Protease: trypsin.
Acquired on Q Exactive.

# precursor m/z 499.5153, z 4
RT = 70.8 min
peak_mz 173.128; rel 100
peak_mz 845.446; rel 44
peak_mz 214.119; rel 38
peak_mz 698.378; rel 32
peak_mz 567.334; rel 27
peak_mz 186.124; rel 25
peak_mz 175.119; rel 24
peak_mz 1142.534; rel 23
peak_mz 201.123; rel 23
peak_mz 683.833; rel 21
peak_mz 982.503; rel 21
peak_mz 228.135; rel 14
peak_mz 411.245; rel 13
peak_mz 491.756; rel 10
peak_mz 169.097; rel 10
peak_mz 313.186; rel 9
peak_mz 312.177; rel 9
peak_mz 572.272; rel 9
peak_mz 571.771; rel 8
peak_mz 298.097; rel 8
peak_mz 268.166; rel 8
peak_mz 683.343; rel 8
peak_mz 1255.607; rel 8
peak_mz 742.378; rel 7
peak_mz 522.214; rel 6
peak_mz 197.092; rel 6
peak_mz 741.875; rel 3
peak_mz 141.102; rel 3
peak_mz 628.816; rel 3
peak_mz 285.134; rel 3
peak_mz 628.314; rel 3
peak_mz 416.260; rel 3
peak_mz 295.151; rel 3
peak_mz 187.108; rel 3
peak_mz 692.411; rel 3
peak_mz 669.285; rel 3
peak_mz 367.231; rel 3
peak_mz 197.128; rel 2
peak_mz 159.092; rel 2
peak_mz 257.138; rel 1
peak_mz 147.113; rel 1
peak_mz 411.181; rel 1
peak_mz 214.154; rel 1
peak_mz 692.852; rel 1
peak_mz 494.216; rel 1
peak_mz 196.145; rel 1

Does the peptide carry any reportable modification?
Affirmative: carbamidomethylation on C9.

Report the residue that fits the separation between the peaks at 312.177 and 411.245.
For a gap of 99.068, the match is valine (V), with residue mass 99.068.

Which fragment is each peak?
173.128: a2, 175.119: y1, 186.124: int(VN-CO), 201.123: b2, 214.119: int(VN), 228.135: int(VQ), 257.138: int(HF-CO), 285.134: int(HF), 295.151: y2-NH3, 298.097: int(C(cam)H), 312.177: y2, 313.186: int(VNV), 411.181: int(IC(cam)H), 411.245: y3, 491.756: y8++, 567.334: y5, 571.771: y9++, 572.272: y9++ 13C, 628.314: y10++, 628.816: y10++ 13C, 683.833: y11-NH3++, 698.378: y6, 741.875: y12++, 845.446: y7, 982.503: y8, 1142.534: y9, 1255.607: y10

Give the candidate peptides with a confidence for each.
1. SIVNVVQIC(cam)HFMGVVHR (99%)

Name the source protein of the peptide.
Calcium-dependent protein kinase 21 (CPK21, Q9ZSA2), residues 187 to 203 (shared; other genes: 2).

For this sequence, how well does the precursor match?
m/z (calc) = 499.5158; error = -1.1 ppm.

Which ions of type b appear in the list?
b2.